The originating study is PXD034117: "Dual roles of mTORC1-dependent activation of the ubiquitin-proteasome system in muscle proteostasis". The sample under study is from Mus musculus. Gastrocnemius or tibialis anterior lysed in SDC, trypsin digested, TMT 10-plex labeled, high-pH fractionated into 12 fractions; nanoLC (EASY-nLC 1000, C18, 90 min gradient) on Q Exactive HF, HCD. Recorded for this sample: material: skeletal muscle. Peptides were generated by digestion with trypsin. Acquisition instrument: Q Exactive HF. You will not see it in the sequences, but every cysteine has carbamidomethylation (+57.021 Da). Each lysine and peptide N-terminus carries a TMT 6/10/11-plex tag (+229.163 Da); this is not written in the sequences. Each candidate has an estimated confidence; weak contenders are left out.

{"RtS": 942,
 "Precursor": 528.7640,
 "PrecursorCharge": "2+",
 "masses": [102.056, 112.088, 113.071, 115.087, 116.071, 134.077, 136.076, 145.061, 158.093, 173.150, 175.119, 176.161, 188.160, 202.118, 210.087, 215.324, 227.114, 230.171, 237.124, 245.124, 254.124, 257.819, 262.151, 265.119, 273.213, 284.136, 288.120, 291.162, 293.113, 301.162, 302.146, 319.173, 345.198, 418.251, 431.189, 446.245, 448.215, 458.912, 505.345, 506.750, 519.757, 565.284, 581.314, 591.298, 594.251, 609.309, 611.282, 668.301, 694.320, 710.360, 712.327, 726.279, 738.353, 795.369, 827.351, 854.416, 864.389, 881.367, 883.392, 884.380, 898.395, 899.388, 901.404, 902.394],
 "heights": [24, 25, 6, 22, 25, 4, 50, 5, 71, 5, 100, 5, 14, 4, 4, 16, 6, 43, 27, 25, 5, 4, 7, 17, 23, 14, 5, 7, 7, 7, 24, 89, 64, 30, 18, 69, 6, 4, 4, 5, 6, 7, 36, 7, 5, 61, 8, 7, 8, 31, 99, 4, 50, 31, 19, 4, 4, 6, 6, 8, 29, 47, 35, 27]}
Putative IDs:
1) DTYEGSR	almost certain
Formula: C41[13C]4H70N11[15N]O17
Theoretical neutral mass: 1055.5086 Da
Precursor error: +4.5 ppm
Intensity explained: 74%
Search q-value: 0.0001
Precursor neutral mass: 1055.513 Da
Order not fixed by the main ion series: none
Interpreted peaks: 102.056: Imm-E, 112.088: Imm-R-NH3, 136.076: Imm-Y, 145.061: int GS, 158.093: y1-NH3, 175.119: y1, 230.171: intact tag, 237.124: int TY-CO, 245.124: y2-NH3, 262.151: y2, 265.119: int TY, 293.113: int YE, 301.162: y3-H2O, 302.146: y3-NH3, 319.173: y3, 345.198: b1, 418.251: a2, 431.189: y4-NH3, 446.245: b2, 448.215: y4, 519.757: precursor-H2O^2+, 581.314: a3, 591.298: b3-H2O, 594.251: y5-NH3, 609.309: b3, 611.282: y5, 694.320: y6-H2O, 710.360: a4, 712.327: y6, 738.353: b4, 795.369: b5, 864.389: b6-H2O